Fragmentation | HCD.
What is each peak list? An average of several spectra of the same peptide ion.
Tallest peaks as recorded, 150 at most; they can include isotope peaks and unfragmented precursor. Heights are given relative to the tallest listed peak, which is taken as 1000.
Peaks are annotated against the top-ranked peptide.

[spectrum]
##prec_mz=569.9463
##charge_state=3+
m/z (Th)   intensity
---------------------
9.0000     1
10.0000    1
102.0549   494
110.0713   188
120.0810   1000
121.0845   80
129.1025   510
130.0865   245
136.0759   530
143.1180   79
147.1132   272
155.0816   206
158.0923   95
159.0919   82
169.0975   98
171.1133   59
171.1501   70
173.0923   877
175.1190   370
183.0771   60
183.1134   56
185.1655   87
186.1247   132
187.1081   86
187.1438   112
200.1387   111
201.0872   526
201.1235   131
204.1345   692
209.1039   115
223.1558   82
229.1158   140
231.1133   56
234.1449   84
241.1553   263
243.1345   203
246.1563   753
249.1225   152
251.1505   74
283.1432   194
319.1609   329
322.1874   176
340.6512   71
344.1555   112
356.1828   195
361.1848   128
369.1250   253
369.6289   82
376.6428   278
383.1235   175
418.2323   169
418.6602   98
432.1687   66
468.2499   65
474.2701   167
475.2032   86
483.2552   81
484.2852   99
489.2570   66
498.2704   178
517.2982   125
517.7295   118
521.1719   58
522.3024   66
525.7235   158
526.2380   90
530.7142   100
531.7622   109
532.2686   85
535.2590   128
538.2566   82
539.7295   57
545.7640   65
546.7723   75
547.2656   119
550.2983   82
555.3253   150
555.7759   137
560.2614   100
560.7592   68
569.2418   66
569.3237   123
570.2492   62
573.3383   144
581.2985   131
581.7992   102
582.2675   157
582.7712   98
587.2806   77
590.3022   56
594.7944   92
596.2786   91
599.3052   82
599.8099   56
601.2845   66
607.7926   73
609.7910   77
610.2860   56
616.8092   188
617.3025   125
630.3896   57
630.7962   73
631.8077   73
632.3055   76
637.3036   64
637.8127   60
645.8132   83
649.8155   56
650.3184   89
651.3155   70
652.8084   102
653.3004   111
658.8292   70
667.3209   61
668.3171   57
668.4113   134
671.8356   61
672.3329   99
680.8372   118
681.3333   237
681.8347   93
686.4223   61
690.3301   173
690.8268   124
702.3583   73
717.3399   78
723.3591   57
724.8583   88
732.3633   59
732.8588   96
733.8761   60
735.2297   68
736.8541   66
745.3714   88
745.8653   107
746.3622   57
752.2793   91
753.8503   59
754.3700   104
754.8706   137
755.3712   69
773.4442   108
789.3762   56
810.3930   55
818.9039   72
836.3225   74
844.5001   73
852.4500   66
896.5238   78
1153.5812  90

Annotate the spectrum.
{"147.11": "y1 +K", "204.13": "y2 +G", "319.16": "y3 +D", "418.23": "y4 +V", "517.30": "y5 +V", "630.39": "y6 +I", "844.50": "y8 +LT", "555.78": "y10++ +E[+37.9559]V", "599.31": "y11++ +S", "680.84": "y12++ +Y", "754.37": "y13++ +F", "818.90": "y14++ +E", "201.09": "b2 +AE", "129.10": "y1-H2O", "130.09": "y1-NH3", "186.12": "y2-H2O", "187.11": "y2-NH3", "546.77": "y10-H2O++", "547.27": "y10-NH3++", "590.30": "y11-H2O++", "671.84": "y12-H2O++", "672.33": "y12-NH3++", "745.37": "y13-H2O++", "745.87": "y13-NH3++", "810.39": "y14-NH3++", "183.08": "b2-H2O", "173.09": "a2", "102.05": "imm. E", "120.08": "imm. F", "136.08": "imm. Y", "121.08": "imm. F 13C", "599.81": "y11++ 13C", "746.36": "y13-NH3++ 13C", "754.87": "y13++ 13C", "755.37": "y13++ 13C2"}

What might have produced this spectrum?
AEFYSEVLTIVVDGK, carrying a potassium ion in place of a proton (+37.956 Da) at an undetermined site
Certainty: 99%

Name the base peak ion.
The ion imm. F accounts for m/z 120.0810: the immonium ion of phenylalanine.

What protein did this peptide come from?
Large ribosomal subunit protein bL25 (rplY, P68919), residues 54 to 68.

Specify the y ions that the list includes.
y1, y2, y3, y4, y5, y6, y8, y10, y11, y12, y13 and y14.

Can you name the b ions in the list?
b2.